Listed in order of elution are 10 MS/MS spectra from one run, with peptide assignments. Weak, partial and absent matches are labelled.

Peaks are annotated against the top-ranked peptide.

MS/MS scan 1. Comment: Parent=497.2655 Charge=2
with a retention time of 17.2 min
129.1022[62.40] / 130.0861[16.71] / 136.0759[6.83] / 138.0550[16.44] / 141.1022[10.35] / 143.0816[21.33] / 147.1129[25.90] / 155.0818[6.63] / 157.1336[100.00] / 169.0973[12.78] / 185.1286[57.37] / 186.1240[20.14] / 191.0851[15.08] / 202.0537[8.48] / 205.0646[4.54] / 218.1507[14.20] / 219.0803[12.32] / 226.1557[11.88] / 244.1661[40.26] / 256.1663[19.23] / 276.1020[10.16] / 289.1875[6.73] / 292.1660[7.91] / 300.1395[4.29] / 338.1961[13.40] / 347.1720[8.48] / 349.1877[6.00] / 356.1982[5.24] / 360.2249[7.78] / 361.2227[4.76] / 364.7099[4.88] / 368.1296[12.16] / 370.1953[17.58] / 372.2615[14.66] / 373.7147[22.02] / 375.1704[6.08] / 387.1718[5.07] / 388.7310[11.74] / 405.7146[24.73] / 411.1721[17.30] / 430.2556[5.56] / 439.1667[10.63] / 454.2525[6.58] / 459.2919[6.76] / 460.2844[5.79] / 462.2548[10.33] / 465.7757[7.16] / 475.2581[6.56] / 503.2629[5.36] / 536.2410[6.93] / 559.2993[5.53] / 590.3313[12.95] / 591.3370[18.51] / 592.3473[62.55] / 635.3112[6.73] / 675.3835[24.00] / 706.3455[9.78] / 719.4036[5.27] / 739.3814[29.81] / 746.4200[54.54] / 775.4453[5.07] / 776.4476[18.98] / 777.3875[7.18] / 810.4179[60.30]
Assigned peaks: {"129.1022": "y(1)-H2O", "147.1129": "y(1)", "130.0861": "y(1)-NH3", "191.0851": "a(2)", "218.1507": "y(2)", "590.3313": "y(6)", "219.0803": "b(2)", "360.2249": "y(4)", "459.2919": "y(5)", "289.1875": "y(3)", "775.4453": "y(7)", "387.1718": "b(3)-NH3"}
Match: SMK(cam)MVAAAK
ID confidence: 40%

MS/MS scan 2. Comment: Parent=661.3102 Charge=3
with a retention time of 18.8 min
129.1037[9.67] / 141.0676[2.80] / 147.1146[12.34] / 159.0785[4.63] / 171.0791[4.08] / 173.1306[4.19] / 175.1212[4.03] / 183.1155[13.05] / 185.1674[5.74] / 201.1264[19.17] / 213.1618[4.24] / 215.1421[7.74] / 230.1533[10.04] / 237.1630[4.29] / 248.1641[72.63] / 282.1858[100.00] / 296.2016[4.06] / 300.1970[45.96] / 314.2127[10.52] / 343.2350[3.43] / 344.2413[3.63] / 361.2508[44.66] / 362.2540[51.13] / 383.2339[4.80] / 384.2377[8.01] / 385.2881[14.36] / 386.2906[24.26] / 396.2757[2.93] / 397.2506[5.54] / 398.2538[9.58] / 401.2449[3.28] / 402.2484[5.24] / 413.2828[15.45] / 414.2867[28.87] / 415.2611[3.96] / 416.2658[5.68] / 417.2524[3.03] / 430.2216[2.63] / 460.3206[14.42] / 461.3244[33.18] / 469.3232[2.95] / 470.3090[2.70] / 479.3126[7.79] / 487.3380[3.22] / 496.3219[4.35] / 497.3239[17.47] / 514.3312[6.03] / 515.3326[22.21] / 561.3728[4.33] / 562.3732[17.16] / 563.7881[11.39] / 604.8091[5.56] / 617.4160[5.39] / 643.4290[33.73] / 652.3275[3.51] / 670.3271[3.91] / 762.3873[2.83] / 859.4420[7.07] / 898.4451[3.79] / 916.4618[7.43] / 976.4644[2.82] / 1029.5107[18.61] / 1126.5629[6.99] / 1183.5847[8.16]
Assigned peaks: {"1029.5107": "y(10)", "563.7881": "y(11)++", "1183.5847": "y(12)", "916.4618": "y(9)", "859.4420": "y(8)", "1126.5629": "y(11)", "159.0785": "a(2)", "175.1212": "y(1)", "898.4451": "y(19)++", "762.3873": "y(7)", "430.2216": "y(8)++"}
Match: GEP(ox)GSVGAQGPP(ox)GPSGEEGKR
ID confidence: 35%

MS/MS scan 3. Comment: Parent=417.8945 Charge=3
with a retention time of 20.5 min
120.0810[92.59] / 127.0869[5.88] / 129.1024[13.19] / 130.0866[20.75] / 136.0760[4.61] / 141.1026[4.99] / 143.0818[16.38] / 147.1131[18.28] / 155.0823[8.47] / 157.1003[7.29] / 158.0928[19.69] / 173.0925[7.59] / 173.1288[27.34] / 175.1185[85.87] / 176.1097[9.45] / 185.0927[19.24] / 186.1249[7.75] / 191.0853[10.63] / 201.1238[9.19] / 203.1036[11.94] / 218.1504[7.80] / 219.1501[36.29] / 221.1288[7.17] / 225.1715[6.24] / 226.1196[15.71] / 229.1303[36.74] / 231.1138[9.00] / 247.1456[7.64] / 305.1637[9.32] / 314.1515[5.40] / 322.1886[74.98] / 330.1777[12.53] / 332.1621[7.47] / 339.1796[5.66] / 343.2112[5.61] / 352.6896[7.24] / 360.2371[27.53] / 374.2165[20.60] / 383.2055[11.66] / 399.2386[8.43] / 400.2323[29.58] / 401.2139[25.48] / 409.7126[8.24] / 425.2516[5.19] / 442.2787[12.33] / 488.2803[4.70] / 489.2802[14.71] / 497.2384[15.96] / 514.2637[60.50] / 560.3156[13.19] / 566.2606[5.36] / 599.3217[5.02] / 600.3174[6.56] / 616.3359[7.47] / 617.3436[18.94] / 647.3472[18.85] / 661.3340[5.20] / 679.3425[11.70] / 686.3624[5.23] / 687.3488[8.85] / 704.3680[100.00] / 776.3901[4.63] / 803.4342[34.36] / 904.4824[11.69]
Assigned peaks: {"704.3680": "y(6)", "120.0810": "imm. F", "175.1185": "y(1)", "229.1303": "b(2)-H2O", "219.1501": "a(2)", "803.4342": "y(7)", "360.2371": "y(2)", "173.1288": "int(TV-CO)", "158.0928": "y(1)-NH3", "185.0927": "int(TT-H2O)", "647.3472": "y(5)", "489.2802": "y(3)", "560.3156": "y(4)", "330.1777": "b(3)-H2O", "203.1036": "int(TT)", "904.4824": "y(8)", "201.1238": "int(TV)", "687.3488": "y(6)-NH3", "247.1456": "b(2)", "352.6896": "y(6)++", "343.2112": "y(2)-NH3", "686.3624": "y(6)-H2O"}
Match: VFTTVGSAEK(cam)R
ID confidence: 75%

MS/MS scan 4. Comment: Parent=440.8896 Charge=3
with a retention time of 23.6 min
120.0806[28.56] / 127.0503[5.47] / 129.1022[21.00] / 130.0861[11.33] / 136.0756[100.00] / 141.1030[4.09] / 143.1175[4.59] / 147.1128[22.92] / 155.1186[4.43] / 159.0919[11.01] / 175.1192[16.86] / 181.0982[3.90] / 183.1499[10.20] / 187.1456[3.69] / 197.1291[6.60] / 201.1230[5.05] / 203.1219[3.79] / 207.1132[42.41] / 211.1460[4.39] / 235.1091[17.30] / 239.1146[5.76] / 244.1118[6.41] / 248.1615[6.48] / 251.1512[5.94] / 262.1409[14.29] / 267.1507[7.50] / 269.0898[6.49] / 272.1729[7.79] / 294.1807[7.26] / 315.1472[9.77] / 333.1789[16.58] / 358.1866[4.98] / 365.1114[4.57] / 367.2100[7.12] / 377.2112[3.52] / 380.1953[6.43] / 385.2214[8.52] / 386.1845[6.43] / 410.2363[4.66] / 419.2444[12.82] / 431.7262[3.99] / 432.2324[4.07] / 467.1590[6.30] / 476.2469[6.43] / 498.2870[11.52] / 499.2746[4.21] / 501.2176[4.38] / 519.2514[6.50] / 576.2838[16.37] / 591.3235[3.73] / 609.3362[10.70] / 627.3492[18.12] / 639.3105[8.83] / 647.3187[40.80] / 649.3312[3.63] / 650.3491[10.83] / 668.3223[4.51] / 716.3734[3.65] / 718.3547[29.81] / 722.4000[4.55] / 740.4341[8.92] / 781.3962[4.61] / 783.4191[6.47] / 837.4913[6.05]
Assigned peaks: {"147.1128": "y(1)", "129.1022": "y(1)-H2O", "627.3492": "y(5)", "419.2444": "y(7)++", "130.0861": "y(1)-NH3", "609.3362": "y(5)-H2O", "740.4341": "y(6)", "385.2214": "y(3)", "367.2100": "y(3)-H2O", "269.0898": "b(3)", "248.1615": "y(2)", "467.1590": "b(5)-NH3", "837.4913": "y(7)", "127.0503": "a(2)"}
Match: GD(-h2o)NQSPIELHTK
ID confidence: 70%
Competing matches: GDNQS(-h2o)PIELHTK [15%]
Positional isomers that this scan does not fully resolve.

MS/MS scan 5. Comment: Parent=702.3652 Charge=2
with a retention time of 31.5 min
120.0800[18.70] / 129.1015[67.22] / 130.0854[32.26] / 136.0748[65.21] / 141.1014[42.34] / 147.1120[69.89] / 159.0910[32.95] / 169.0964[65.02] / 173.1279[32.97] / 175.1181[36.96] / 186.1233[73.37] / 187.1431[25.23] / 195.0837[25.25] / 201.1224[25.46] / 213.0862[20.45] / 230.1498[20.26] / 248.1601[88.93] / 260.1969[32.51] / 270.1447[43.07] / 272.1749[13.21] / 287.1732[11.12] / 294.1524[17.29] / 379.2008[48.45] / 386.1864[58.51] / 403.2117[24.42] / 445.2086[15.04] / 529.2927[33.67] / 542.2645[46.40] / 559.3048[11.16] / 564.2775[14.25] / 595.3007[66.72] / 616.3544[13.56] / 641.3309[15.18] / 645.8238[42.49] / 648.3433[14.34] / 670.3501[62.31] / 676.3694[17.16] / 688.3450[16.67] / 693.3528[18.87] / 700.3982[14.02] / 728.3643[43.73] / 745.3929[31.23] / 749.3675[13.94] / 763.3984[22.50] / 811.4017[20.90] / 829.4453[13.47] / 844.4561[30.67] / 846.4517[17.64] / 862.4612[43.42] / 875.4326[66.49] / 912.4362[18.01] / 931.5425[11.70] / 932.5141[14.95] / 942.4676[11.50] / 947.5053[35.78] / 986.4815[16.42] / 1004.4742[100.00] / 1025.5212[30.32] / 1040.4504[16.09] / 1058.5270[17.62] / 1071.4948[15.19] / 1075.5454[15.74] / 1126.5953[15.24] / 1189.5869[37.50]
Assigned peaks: {"1004.4742": "y(8)", "248.1601": "y(2)", "147.1120": "y(1)", "129.1015": "y(1)-H2O", "595.3007": "y(9)++", "875.4326": "y(7)", "136.0748": "imm. Y", "379.2008": "y(3)", "542.2645": "y(4)", "728.3643": "y(6)", "862.4612": "b(7)", "645.8238": "y(10)++", "1189.5869": "y(9)", "529.2927": "b(4)", "130.0854": "y(1)-NH3", "745.3929": "b(6)-H2O", "844.4561": "b(7)-H2O", "1025.5212": "b(8)", "187.1431": "a(2)", "763.3984": "b(6)", "230.1498": "y(2)-H2O", "693.3528": "parent-H2O++", "120.0800": "imm. F", "676.3694": "b(5)", "641.3309": "y(5)", "287.1732": "int(TK(cam))"}
Match: LTK(cam)EFSVYMTK
ID confidence: 75%

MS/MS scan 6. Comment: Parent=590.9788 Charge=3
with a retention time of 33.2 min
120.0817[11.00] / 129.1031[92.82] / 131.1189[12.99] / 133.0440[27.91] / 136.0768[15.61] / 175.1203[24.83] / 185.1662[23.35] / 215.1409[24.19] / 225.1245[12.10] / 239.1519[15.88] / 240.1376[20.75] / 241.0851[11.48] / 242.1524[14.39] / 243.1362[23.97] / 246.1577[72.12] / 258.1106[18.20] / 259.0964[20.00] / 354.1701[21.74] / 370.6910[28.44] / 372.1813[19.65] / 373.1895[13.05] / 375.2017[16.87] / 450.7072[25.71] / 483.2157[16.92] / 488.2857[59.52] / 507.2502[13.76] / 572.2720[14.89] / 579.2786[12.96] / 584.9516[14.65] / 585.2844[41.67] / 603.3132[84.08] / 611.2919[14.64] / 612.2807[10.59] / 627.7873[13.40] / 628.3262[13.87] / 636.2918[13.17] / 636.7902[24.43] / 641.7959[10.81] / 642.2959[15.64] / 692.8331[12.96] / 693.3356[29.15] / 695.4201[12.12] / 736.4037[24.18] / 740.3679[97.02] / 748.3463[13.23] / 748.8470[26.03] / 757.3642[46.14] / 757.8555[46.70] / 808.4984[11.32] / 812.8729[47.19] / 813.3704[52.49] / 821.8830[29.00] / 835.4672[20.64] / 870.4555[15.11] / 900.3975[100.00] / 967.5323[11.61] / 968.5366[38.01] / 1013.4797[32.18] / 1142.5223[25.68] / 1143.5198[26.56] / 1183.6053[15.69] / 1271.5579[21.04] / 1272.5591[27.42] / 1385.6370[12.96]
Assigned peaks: {"129.1031": "y(1)-H2O", "736.4037": "y(6)", "835.4672": "y(7)", "1183.6053": "y(10)", "136.0768": "imm. Y", "242.1524": "b(2)", "225.1245": "b(2)-NH3", "120.0817": "imm. F"}
Match: LQAFQGYQVTMK(cam)TAK
ID confidence: 35%

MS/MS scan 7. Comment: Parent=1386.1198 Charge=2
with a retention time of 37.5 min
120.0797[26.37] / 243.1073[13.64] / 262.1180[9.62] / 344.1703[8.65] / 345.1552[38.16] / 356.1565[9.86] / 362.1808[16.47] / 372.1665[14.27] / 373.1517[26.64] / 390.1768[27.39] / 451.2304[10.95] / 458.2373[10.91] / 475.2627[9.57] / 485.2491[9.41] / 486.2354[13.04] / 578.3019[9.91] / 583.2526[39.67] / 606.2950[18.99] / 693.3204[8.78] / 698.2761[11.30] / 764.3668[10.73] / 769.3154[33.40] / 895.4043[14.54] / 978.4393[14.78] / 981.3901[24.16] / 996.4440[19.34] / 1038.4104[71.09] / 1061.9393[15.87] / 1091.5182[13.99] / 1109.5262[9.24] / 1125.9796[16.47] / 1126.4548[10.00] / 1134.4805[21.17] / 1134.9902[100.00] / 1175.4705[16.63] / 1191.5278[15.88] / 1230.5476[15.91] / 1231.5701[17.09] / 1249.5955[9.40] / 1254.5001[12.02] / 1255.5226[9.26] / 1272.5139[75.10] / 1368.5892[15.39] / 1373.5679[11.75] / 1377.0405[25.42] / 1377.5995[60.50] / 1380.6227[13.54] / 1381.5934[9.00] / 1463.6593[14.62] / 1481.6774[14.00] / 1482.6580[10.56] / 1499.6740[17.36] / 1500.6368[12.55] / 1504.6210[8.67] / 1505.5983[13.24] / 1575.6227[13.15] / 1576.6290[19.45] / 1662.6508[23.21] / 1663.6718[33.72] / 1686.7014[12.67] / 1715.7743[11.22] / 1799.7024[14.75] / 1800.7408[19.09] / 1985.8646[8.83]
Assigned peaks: {"1134.9902": "y(22)++ M+1", "1272.5139": "y(11)", "1038.4104": "y(9)", "583.2526": "y(4)", "769.3154": "y(6)", "390.1768": "b(4)", "373.1517": "b(4)-NH3", "120.0797": "imm. F", "981.3901": "y(8)", "1134.4805": "y(22)++", "1576.6290": "y(14) M+1", "1175.4705": "y(10)", "362.1808": "a(4)", "1125.9796": "y(22)-NH3++", "372.1665": "b(4)-H2O", "1481.6774": "b(16)-NH3", "1091.5182": "b(12)-NH3", "243.1073": "b(3)", "1380.6227": "b(15)-NH3", "1575.6227": "y(14)", "486.2354": "b(5)-NH3", "1254.5001": "y(11)-H2O", "1373.5679": "y(12)", "698.2761": "y(5)", "1715.7743": "b(18)-NH3", "356.1565": "int(PGGGS)", "262.1180": "int(GGF)", "485.2491": "b(5)-H2O", "1249.5955": "b(14)-NH3", "1504.6210": "y(13)"}
Match: QGGFLPGGGSLHSAMTPHGPDADC(cam)FEK with an M+1 precursor
ID confidence: 85%

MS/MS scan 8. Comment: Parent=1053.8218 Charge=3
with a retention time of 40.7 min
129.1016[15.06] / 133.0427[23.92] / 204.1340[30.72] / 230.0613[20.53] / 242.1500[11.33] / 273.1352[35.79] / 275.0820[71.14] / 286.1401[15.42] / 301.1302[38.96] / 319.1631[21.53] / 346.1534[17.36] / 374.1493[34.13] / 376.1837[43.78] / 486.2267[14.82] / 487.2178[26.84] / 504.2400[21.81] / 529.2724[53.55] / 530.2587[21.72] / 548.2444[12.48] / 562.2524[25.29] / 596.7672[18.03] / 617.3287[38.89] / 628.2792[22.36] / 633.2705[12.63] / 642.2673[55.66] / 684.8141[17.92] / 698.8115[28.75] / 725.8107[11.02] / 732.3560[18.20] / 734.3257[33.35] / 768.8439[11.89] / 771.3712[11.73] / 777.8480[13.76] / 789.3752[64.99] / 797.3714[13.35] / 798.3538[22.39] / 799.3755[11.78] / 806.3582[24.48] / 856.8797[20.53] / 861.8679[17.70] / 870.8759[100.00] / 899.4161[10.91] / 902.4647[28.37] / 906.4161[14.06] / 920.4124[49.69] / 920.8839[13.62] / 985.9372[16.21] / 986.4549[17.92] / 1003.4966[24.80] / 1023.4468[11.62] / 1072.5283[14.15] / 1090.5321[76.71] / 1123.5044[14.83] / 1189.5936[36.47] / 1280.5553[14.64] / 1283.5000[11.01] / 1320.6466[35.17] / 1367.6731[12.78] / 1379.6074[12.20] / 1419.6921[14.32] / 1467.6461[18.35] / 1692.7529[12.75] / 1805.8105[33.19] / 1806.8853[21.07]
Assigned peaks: {"870.8759": "b(16)++", "1090.5321": "y(11)", "275.0820": "b(2)", "789.3752": "y(8)", "642.2673": "b(11)++", "920.4124": "b(17)++", "376.1837": "y(4)", "617.3287": "y(6)", "1189.5936": "y(12)", "1320.6466": "y(13)", "374.1493": "b(3)", "734.3257": "b(13)++", "204.1340": "y(2)", "698.8115": "b(12)++", "902.4647": "y(9)", "487.2178": "y(5)-NH3", "562.2524": "b(10)++", "1003.4966": "y(10)", "806.3582": "b(15)++", "133.0427": "a(1)", "798.3538": "b(7)", "504.2400": "y(5)", "319.1631": "y(3)", "1467.6461": "b(13)", "732.3560": "y(7)", "986.4549": "b(9)", "861.8679": "b(16)-H2O++", "346.1534": "a(3)", "985.9372": "b(18)++", "286.1401": "int(GEV)", "129.1016": "y(1)-H2O", "1123.5044": "b(10)", "1419.6921": "y(14)", "1072.5283": "y(11)-H2O", "777.8480": "b(14)++", "633.2705": "b(11)-H2O++", "1379.6074": "b(12)-NH3", "768.8439": "b(14)-H2O++", "771.3712": "y(8)-H2O", "242.1500": "int(LQ)", "725.8107": "b(13)-NH3++", "1283.5000": "b(11)", "899.4161": "b(8)"}
Match: C(cam)NVSSLHTSHC(cam)LASGEVMVSTLGDLQGN(deam)GK
ID confidence: 98%

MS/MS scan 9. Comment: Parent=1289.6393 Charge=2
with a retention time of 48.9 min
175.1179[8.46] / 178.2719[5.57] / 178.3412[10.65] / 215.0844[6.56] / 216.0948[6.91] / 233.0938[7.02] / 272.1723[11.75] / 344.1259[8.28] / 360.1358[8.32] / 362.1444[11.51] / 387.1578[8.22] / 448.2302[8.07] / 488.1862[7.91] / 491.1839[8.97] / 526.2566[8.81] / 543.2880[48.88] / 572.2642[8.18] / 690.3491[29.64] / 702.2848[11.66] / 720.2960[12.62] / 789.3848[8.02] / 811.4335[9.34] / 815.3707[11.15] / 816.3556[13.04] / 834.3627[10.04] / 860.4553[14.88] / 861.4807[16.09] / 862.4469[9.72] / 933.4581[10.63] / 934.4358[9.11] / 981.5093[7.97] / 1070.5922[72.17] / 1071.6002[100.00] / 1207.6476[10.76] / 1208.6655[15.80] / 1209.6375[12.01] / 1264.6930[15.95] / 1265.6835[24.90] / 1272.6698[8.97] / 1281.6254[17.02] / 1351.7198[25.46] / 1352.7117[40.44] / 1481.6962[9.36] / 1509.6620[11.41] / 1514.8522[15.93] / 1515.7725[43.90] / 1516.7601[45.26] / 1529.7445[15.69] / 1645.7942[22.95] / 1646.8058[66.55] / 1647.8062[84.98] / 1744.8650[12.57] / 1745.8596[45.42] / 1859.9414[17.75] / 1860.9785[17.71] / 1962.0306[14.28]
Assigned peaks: {"1071.6002": "y(10) M+1", "1647.8062": "y(15) M+2", "1070.5922": "y(10)", "1646.8058": "y(15) M+1", "543.2880": "y(5)", "1745.8596": "y(16) M+1", "1352.7117": "y(13) M+1", "690.3491": "y(6)", "1351.7198": "y(13)", "1645.7942": "y(15)", "1264.6930": "y(12)", "860.4553": "y(8)", "816.3556": "b(7)-NH3", "720.2960": "b(6)", "1744.8650": "y(16)", "272.1723": "y(2)", "702.2848": "b(6)-H2O", "362.1444": "b(3)", "815.3707": "b(7)-H2O", "1207.6476": "y(11)", "491.1839": "b(4)", "526.2566": "y(5)-NH3", "175.1179": "y(1)", "360.1358": "int(TEE)", "344.1259": "b(3)-H2O", "233.0938": "b(2)", "215.0844": "b(2)-H2O"}
Match: MTEEQTLVMYSGHPLGLFPSSPR with an M+1 precursor
ID confidence: 90%

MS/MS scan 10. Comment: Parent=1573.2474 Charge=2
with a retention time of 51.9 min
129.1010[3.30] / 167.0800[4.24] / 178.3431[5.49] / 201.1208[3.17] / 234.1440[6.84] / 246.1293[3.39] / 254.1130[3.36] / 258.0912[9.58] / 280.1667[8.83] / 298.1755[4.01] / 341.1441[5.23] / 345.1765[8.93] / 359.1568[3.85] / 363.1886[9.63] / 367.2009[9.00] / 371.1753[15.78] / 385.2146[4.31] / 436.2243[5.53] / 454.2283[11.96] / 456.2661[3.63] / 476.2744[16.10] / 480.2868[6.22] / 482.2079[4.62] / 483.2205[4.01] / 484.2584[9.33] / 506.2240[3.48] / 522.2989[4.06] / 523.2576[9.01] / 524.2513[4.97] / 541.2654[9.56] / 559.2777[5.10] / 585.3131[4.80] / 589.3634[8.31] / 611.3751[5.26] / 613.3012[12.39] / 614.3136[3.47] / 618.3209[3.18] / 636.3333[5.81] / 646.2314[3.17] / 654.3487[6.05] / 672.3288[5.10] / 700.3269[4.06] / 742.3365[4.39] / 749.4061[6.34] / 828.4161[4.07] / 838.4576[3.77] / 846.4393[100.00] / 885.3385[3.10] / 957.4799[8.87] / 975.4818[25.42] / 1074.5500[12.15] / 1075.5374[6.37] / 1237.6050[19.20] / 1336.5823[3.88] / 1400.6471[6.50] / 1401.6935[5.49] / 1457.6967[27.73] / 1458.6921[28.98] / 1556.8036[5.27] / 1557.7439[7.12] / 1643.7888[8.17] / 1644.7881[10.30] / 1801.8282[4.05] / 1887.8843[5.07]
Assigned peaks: {"846.4393": "y(7)", "1458.6921": "y(12) M+1", "1457.6967": "y(12)", "975.4818": "y(8)", "1237.6050": "y(10)", "476.2744": "y(4)", "371.1753": "int(PC(cam)I)", "613.3012": "int(PC(cam)IIE)", "1074.5500": "y(9)", "454.2283": "b(5)-H2O", "1644.7881": "y(14) M+1", "363.1886": "y(3)", "258.0912": "int(PC(cam))", "541.2654": "b(6)-H2O", "484.2584": "int(PC(cam)II)", "345.1765": "y(3)-H2O", "957.4799": "y(8)-H2O", "280.1667": "int(PSL-H2O)", "589.3634": "y(5)", "1643.7888": "y(14)", "234.1440": "y(2)", "654.3487": "b(7)-H2O", "611.3751": "int(PSLSIL)", "341.1441": "b(4)-H2O", "559.2777": "b(6)", "828.4161": "y(7)-H2O", "483.2205": "int(VGYY)", "298.1755": "int(PSL)", "359.1568": "b(4)", "838.4576": "b(9)-H2O", "254.1130": "b(3)-H2O", "129.1010": "y(1)-H2O"}
Match: SSPSLSILAGGQC(cam)NESVGYYVEPC(cam)IIESK with an M+1 precursor
ID confidence: 80%
Competing matches: SSPSLSILAGGQC(cam)N(deam)ESVGYYVEPC(cam)IIESK [5%]
The extra dalton could be deamidation or an isotope peak.

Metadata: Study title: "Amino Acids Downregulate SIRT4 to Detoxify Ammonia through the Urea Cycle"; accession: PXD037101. Species: Mus musculus. Sample details: material: liver; extract: carbamyl-lysine peptide immunoenrichment. Digestion of the proteins employed trypsin. Measured on Orbitrap Fusion Lumos (HCD).